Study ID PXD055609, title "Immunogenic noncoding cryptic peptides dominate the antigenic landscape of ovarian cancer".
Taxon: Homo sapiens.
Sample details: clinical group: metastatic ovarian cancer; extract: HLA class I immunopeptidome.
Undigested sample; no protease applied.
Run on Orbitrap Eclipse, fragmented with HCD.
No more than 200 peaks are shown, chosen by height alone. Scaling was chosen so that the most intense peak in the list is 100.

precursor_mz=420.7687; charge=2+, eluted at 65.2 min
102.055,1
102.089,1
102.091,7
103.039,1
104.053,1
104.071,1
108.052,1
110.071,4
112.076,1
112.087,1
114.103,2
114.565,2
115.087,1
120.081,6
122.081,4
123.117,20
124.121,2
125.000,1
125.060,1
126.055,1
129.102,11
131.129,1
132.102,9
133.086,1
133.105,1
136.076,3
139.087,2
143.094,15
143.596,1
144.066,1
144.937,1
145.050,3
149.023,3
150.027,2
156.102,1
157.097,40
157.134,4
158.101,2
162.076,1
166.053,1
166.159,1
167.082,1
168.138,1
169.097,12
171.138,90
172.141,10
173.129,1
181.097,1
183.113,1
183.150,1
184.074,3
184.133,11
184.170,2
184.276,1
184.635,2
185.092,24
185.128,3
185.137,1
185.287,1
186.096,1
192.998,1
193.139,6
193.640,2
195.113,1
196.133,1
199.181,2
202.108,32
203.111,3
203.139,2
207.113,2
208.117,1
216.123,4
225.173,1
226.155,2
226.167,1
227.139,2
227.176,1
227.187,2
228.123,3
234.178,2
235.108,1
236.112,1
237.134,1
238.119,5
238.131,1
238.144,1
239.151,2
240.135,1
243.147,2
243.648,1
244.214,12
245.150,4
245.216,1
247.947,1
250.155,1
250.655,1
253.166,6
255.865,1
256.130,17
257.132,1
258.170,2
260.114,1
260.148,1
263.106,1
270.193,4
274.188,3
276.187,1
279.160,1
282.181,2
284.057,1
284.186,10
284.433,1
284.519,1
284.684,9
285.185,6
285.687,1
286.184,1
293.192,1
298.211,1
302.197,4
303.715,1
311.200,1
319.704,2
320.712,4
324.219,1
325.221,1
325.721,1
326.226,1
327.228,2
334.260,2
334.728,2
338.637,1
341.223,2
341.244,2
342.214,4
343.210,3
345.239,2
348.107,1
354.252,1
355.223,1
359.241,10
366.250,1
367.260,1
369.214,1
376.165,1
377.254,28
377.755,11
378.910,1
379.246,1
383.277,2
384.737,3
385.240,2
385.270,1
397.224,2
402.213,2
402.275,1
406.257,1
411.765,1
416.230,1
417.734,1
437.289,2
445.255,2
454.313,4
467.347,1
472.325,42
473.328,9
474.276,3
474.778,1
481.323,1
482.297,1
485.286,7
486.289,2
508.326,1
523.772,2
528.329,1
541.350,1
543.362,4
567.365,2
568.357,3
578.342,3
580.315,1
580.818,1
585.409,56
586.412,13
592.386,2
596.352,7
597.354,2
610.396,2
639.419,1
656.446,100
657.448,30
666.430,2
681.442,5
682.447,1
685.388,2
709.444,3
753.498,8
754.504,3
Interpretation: SPALLRAL
ID confidence: confident, 99%
Molecular formula: C38H69N11O10; Calculated monoisotopic mass: 839.5229 Da; Precursor mass error: -0.0 ppm; Source protein: F-box/LRR-repeat protein 12 (FBXL12, Q9NXK8); Organism: Homo sapiens; Observed mass: 839.523 Da; Order not fixed by the main ion series: none
Annotation: 112.087 -> immonium R-NH3; 132.102 -> y1; 133.105 -> y1 iso1; 157.097 -> a2; 158.101 -> a2 iso1; 167.082 -> b2-H2O; 169.097 -> int PA; 185.092 -> b2; 185.128 -> y2-H2O; 199.181 -> int LL-CO; 203.139 -> y2; 227.176 -> int LL; 238.119 -> b3-H2O; 256.130 -> b3; 257.132 -> b3 iso1; 270.193 -> int LR; 282.181 -> int PAL; 298.211 -> int ALL; 319.704 -> b6 2+; 342.214 -> y3-NH3; 355.223 -> b7 2+; 359.241 -> y3; 369.214 -> b4; 377.254 -> y7 2+; 377.755 -> y7 2+ iso1; 383.277 -> int LLR; 411.765 -> precursor-H2O 2+; 454.313 -> y4-H2O; 472.325 -> y4; 473.328 -> y4 iso1; 482.297 -> b5; 585.409 -> y5; 586.412 -> y5 iso1; 639.419 -> y6-NH3; 656.446 -> y6; 657.448 -> y6 iso1; 753.498 -> y7; 754.504 -> y7 iso1